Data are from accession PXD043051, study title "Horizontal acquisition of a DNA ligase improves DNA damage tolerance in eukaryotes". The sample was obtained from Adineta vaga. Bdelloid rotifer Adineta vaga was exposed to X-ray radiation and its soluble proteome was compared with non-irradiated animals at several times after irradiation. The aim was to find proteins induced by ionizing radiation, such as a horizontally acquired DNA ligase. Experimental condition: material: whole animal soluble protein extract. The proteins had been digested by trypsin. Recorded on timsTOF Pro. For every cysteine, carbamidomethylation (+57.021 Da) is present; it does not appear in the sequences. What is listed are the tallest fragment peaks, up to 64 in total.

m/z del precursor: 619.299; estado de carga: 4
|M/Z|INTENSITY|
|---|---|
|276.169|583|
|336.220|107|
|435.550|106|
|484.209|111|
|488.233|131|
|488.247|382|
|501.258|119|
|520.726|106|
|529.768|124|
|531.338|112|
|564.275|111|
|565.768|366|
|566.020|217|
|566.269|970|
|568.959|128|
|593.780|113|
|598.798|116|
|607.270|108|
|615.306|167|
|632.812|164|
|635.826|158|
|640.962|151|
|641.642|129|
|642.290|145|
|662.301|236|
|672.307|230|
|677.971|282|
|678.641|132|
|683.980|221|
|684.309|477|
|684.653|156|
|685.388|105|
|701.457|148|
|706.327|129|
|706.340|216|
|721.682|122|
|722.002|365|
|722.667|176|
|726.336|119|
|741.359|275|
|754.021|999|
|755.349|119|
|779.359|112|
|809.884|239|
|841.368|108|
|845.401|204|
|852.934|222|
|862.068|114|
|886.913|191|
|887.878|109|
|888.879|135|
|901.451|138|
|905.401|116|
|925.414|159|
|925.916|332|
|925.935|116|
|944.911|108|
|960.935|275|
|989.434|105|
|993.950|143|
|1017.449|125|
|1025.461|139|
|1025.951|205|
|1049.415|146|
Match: LTPLEACAHAFFDELRDPDTR (99%)
Calculated monoisotopic mass: 2473.1696 Da | Backbone bonds with an ion: 11 of 20 | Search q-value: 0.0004 | Order taken from the database: L1-T2, A10-D13, E14-D17, P18-D19, T20-R21
Peak assignments: y2 at 276.169 | b9-H2O++ at 488.233 | y4 at 488.247 | y8++ at 501.258 | y19++++ at 565.768 | y19++++ isotope at 566.020 | y16+++ at 640.962 | int PLEACA at 642.290 | y17+++ at 683.980 | y17+++ isotope at 684.309 | y18+++ at 721.682 | y12++ at 741.359 | y19+++ at 754.021 | y13++ at 809.884 | y14++ at 845.401 | y15++ at 925.414 | y15++ isotope at 925.916 | y16++ at 960.935 | y17++ at 1025.461